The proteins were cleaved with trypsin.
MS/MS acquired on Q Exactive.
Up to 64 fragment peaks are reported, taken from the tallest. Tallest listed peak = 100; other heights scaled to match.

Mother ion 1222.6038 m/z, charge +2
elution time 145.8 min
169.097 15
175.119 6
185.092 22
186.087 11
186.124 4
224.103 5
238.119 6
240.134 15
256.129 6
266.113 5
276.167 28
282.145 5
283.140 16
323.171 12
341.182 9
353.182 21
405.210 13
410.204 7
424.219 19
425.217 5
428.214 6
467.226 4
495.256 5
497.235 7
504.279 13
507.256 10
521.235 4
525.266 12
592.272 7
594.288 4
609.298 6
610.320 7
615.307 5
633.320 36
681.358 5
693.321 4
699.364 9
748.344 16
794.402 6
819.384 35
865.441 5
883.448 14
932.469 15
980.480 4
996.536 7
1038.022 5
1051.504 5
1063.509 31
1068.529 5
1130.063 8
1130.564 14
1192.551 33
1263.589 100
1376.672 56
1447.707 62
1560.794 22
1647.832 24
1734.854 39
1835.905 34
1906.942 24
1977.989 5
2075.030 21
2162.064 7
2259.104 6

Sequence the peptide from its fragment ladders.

Taking the precursor at m/z 1222.6038 with its charge of 2+, we get a neutral mass of 2443.193 Da.

In the y series, reading runs from the C-terminus and begins at water plus a proton (19.018):
y1 175.119: +156.101 = R
y2 276.167: +101.048 = T
y3 405.210: +129.043 = E
y4 504.279: +99.069 = V
y5 633.320: +129.041 = E
y6 748.344: +115.024 = D
y7 819.384: +71.040 = A
y8 932.469: +113.085 = L/I
y9 1063.509: +131.040 = M
y10 1192.551: +129.042 = E
y11 1263.589: +71.038 = A
y12 1376.672: +113.083 = L/I
y13 1447.707: +71.035 = A
y14 1560.794: +113.087 = L/I
y15 1647.832: +87.038 = S
y16 1734.854: +87.022 = S
y17 1835.905: +101.051 = T
y18 1906.942: +71.037 = A
y19 1977.989: +71.047 = A
y20 2075.030: +97.041 = P
y21 2162.064: +87.034 = S
y22 2259.104: +97.040 = P
Spacing between the final y ion and MH+: 185.10 = a gap that may be A + N, or G + Q (this step gives no order)

b series, reading in from the N-terminus, initial value a proton (1.007):
b2 186.087: +185.080 = a gap that may be A + N, or G + Q (this step gives no order)
b3 283.140: +97.053 = P
b5 467.226: +184.086 = a gap that may be P + S (this step gives no order)
b7 609.298: +142.072 = possibly A + A
b 1068.529: +459.231 = residues not identified by this step

Sequence with mass gaps: {185.080}PSPAATSSLALAEMLADEVETR. I and L are not distinguished.

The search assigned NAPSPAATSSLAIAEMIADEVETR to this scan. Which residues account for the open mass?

185.080: NA, 185.080 by calculation
The whole peptide comes to 2443.190 Da, against 2443.193 measured.

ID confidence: 99%
Interpreted peaks: 169.10 -> int. AP | 175.12 -> y1 | 185.09 -> int. PS | 186.09 -> b2 | 238.12 -> int. APS-H2O | 240.13 -> int. PAA | 256.13 -> int. APS | 266.11 -> b3-NH3 | 276.17 -> y2 | 282.15 -> int. PSP | 283.14 -> b3 | 341.18 -> int. PAAT | 353.18 -> int. APSP | 405.21 -> y3 | 424.22 -> int. PSPAA | 428.21 -> int. PAATS | 467.23 -> b5 | 504.28 -> y4 | 521.24 -> b6-NH3 | 525.27 -> int. PSPAAT | 592.27 -> b7-NH3 | 609.30 -> b7 | 615.31 -> y5-H2O | 633.32 -> y5 | 693.32 -> b8-NH3 | 748.34 -> y6 | 819.38 -> y7 | 932.47 -> y8 | 1038.02 -> y20²⁺ | 1051.50 -> b12-NH3 | 1063.51 -> y9 | 1068.53 -> b12 | 1130.06 -> y22²⁺ | 1130.56 -> y22²⁺+i | 1192.55 -> y10 | 1263.59 -> y11 | 1376.67 -> y12 | 1447.71 -> y13 | 1560.79 -> y14 | 1647.83 -> y15 | 1734.85 -> y16 | 1835.91 -> y17 | 1906.94 -> y18 | 1977.99 -> y19 | 2075.03 -> y20 | 2162.06 -> y21 | 2259.10 -> y22